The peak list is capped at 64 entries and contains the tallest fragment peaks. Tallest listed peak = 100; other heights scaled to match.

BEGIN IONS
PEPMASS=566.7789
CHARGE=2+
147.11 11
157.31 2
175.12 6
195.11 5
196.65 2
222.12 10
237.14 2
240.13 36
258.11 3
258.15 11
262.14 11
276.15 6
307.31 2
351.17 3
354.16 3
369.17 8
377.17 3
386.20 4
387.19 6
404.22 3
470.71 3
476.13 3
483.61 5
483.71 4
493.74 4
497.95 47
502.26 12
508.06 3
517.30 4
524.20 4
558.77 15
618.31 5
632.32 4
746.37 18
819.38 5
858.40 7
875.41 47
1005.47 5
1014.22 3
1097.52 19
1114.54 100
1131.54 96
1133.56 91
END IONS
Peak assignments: 147.11 -> y(1)+, 240.13 -> b(2)-H2O+, 258.15 -> b(2)+, 276.15 -> y(2)+, 369.17 -> b(3)-H2O+, 386.20 -> y(3)-H2O+, 387.19 -> b(3)+, 404.22 -> y(3)+, 493.74 -> y(8)-NH3++, 502.26 -> y(8)++, 517.30 -> y(4)+, 632.32 -> y(5)+, 746.37 -> y(6)+, 858.40 -> y(7)-NH3+, 875.41 -> y(7)+
Potential peptides:
- EKENDLQEK (confident)
Calculated monoisotopic mass: 1131.5408 Da
Error: +2.2 ppm
Intensity explained: 28%
Source protein: A-kinase anchor protein 9 (AKAP9, Q99996)
Protein positions: 761-769
Species: Homo sapiens
Neutral mass: 1131.543 Da

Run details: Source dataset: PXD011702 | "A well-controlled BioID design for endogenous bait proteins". The sample under study is from Homo sapiens. Experimental condition: strain: HCT116; material: cells; treatment: doxorubicin and biotin; dose: doxorubicin 1 µM; biotin 50 µM; time: 24 h; medium: McCoy's 5A with dialyzed FBS; extract: streptavidin enrichment of biotinylated proteins. The proteins had been digested by trypsin. Spectra from Q Exactive. Multiply charged fragments may be listed at their singly charged m/z, since the data were charge-deconvoluted.